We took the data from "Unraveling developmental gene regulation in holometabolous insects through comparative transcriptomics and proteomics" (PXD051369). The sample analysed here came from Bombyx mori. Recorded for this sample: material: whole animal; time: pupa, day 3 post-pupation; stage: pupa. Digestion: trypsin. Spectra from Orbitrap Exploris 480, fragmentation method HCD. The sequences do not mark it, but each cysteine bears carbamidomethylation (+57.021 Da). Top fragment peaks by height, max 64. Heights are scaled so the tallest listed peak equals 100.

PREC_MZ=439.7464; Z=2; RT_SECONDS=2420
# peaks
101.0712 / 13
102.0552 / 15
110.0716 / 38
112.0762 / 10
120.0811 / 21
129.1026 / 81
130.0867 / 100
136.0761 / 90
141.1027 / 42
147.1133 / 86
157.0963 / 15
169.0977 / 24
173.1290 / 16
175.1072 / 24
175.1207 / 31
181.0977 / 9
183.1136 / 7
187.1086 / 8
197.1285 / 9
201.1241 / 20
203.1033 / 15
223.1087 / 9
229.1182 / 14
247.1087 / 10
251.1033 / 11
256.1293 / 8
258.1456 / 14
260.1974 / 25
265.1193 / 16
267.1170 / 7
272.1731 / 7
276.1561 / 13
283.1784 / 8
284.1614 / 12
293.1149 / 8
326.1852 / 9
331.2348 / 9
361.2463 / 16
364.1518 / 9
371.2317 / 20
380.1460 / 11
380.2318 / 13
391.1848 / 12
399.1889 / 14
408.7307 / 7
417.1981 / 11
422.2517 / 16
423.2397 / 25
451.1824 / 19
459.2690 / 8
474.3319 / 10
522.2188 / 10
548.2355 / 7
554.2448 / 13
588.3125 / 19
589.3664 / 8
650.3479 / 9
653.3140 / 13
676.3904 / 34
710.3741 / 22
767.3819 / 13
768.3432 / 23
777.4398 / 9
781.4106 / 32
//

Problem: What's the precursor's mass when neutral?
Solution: Subtract 1.00728 from the m/z and multiply the result by 2: 877.478 Da.

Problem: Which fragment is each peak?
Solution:
129.1026 y1-H2O+
130.0867 y1-NH3+
147.1133 y1+
175.1072 a2+
203.1033 b2+
260.1974 y2+
361.2463 y3+
417.1981 internal TSDI
474.3319 y4+
676.3904 y6+
777.4398 y7+

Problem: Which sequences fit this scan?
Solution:
1) TTSDITLK	99%

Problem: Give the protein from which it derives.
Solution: Calponin-homology (CH) domain-containing protein (A0A8R2LWU6), residues 2439 to 2446 (shared; other genes: 3).